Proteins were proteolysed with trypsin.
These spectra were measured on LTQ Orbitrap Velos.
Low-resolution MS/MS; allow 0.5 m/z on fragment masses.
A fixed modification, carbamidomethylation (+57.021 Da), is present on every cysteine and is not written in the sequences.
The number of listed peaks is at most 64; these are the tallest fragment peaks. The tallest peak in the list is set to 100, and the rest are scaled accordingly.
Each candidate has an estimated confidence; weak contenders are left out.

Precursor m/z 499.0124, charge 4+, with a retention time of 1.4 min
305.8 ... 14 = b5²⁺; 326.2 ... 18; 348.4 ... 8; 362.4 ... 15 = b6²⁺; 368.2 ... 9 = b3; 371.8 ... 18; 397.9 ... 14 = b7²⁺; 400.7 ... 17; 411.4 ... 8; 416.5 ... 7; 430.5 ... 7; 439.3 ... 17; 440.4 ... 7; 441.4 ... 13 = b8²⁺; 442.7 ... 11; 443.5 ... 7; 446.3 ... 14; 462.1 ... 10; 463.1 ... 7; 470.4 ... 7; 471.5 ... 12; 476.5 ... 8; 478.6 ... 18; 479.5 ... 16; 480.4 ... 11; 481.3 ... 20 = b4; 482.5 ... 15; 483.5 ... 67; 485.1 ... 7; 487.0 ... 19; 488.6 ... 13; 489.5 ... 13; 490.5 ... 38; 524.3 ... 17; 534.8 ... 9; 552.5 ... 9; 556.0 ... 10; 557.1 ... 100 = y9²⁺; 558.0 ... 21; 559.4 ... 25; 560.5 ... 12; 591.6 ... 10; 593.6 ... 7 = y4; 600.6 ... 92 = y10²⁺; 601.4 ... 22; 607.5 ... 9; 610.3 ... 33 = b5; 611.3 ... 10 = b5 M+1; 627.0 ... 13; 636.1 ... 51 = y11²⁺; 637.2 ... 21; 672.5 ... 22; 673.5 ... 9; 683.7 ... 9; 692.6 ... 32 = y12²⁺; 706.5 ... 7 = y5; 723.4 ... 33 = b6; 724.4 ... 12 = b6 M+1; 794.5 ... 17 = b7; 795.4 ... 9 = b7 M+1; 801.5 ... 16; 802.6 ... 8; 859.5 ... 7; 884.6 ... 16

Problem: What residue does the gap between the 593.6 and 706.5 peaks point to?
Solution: The gap amounts to 112.9; the matching residue is leucine or isoleucine (L/I) at residue mass 113.1.

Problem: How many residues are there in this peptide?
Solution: The peptide has 17 residues.

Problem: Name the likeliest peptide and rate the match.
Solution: (ac)-MGHIELASPTAHIWFLK (99%)

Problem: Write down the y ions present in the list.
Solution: y4, y5, y9, y10, y11 and y12.

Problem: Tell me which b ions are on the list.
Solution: b3, b4, b5, b6, b7 and b8.